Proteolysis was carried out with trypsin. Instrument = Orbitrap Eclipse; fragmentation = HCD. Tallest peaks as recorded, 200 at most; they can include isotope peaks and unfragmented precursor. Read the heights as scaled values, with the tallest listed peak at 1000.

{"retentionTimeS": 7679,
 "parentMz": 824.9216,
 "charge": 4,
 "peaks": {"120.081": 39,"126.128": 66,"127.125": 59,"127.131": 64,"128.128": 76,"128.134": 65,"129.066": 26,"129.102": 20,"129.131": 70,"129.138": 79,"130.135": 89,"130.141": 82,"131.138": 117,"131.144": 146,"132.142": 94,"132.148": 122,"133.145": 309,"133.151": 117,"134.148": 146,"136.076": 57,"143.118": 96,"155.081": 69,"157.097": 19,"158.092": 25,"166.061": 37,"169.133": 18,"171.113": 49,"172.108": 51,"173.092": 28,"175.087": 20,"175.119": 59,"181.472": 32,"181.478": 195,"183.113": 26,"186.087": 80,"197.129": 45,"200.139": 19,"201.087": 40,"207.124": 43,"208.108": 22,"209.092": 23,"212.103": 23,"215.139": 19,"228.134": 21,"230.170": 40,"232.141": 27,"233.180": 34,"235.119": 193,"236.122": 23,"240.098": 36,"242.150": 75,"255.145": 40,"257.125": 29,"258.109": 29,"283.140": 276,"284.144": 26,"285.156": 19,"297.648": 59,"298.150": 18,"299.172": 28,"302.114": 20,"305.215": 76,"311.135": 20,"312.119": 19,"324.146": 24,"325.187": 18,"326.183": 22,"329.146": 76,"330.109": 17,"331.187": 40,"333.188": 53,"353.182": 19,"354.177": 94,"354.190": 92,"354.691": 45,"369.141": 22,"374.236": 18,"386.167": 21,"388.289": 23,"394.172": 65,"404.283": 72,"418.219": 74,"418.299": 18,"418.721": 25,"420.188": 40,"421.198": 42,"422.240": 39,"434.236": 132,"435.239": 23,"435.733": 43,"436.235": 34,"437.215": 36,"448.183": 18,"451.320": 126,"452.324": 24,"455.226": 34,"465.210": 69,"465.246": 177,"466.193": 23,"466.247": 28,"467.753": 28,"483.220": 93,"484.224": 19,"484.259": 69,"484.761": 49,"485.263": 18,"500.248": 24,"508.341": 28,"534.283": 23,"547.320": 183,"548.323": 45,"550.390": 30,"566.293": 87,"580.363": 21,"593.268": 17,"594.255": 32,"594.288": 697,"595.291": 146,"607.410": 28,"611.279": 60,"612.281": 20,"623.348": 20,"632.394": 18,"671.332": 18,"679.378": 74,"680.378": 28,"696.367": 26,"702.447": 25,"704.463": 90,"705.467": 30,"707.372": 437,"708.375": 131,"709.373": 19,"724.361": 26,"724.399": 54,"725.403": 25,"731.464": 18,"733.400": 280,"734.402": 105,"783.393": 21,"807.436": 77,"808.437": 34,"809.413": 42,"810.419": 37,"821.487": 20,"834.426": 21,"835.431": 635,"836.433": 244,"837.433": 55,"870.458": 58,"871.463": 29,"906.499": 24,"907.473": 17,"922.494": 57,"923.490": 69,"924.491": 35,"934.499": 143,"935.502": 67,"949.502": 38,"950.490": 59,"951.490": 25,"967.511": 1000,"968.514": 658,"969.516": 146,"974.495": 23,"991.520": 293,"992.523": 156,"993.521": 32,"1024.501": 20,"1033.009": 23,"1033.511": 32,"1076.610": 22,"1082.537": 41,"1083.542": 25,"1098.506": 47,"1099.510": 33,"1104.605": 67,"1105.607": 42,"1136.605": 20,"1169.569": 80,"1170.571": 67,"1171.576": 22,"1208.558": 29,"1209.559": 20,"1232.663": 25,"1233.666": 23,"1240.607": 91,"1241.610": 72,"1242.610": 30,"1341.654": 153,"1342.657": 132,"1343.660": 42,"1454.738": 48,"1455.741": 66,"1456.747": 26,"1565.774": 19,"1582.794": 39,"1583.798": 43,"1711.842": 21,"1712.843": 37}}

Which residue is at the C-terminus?
Arginine, i.e. R.

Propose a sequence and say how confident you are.
#1 [TMTpro]-C[Carbamidomethyl]ELQVGLQPGQAEQLTASDPHWLTTGR (0.99)

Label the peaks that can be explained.
reporter at 126.128, reporter at 127.125, reporter at 127.131, reporter at 128.128, reporter at 128.134, VG-CO internal at 129.102, reporter at 129.131, reporter at 129.138, reporter at 130.135, reporter at 130.141, reporter at 131.138, reporter at 131.144, reporter at 132.142, reporter at 132.148, reporter at 133.145, reporter at 133.151, reporter at 134.148, GL-CO internal at 143.118, PG internal at 155.081, VG internal at 157.097, y(1)-NH3 at 158.092, GL internal at 171.113, TA internal at 173.092, y(1) at 175.119, GQ internal at 186.087, LT-H2O internal at 197.129, QV-CO internal at 200.139, AE internal at 201.087, PH-CO internal at 207.124, LT internal at 215.139, QV internal at 228.134, y(2) at 232.141, PH internal at 235.119, PH internal 13C at 236.122, EQ-H2O internal at 240.098, LQ internal at 242.150, GQA internal at 257.125, EQ internal at 258.109, QPG internal at 283.140, QPG internal 13C at 284.144, QVG internal at 285.156, GLQ internal at 299.172, cleaved tag at 305.215, QAE-H2O internal at 311.135, HW internal at 324.146, QAE internal at 329.146, y(3) at 333.188, PGQA internal at 354.177, GQAE internal at 386.167, PHW internal at 421.198, y(4) at 434.236, y(4) 13C at 435.239, y(7)^2 at 435.733, y(7)^2 13C at 436.235, b(1) at 465.246, b(1) 13C at 466.247, PGQAE internal at 483.220, PGQAE internal 13C at 484.224, y(8)^2 at 484.259, y(8)^2 13C at 484.761, y(8)^2 13C2 at 485.263, PHWL internal at 534.283, y(5) at 547.320, y(5) 13C at 548.323, a(2) at 566.293, b(2) at 594.288, b(2) 13C at 595.291, PGQAEQ internal at 611.279, PGQAEQ internal 13C at 612.281, y(12)^2 at 671.332, a(3) at 679.378, a(3) 13C at 680.378, b(3) at 707.372, b(3) 13C at 708.375, b(3) 13C2 at 709.373, y(6) at 733.400, y(6) 13C at 734.402, y(14)-NH3^2 at 783.393, a(4) at 807.436, a(4) 13C at 808.437, b(4) at 835.431, b(4) 13C at 836.433, b(4) 13C2 at 837.433, y(7) at 870.458, y(7) 13C at 871.463, a(5) at 906.499, b(5) at 934.499, b(5) 13C at 935.502, y(8)-H2O at 949.502, y(8)-NH3 at 950.490, y(8)-NH3 13C at 951.490, y(8) at 967.511, y(8) 13C at 968.514, y(8) 13C2 at 969.516, b(6)-NH3 at 974.495, b(6) at 991.520, b(6) 13C at 992.523, b(6) 13C2 at 993.521, y(19)-NH3^2 at 1024.501, y(19)^2 at 1033.009, y(19)^2 13C at 1033.511, a(7) at 1076.610, y(9) at 1082.537, y(9) 13C at 1083.542, b(7) at 1104.605, b(7) 13C at 1105.607, y(10) at 1169.569, y(10) 13C at 1170.571, y(10) 13C2 at 1171.576, b(8) at 1232.663, b(8) 13C at 1233.666, y(11) at 1240.607, y(11) 13C at 1241.610, y(11) 13C2 at 1242.610, y(12) at 1341.654, y(12) 13C at 1342.657, y(12) 13C2 at 1343.660, y(13) at 1454.738, y(13) 13C at 1455.741, y(13) 13C2 at 1456.747, y(14)-NH3 at 1565.774, y(14) at 1582.794, y(14) 13C at 1583.798, y(15) at 1711.842, y(15) 13C at 1712.843

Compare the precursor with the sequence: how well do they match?
The deviation from the calculated m/z of 824.9218 is -0.2 ppm.

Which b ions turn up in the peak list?
b1, b2, b3, b4, b5, b6, b7 and b8.

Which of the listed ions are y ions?
y1, y2, y3, y4, y5, y6, y7, y8, y9, y10, y11, y12, y13, y14, y15 and y19.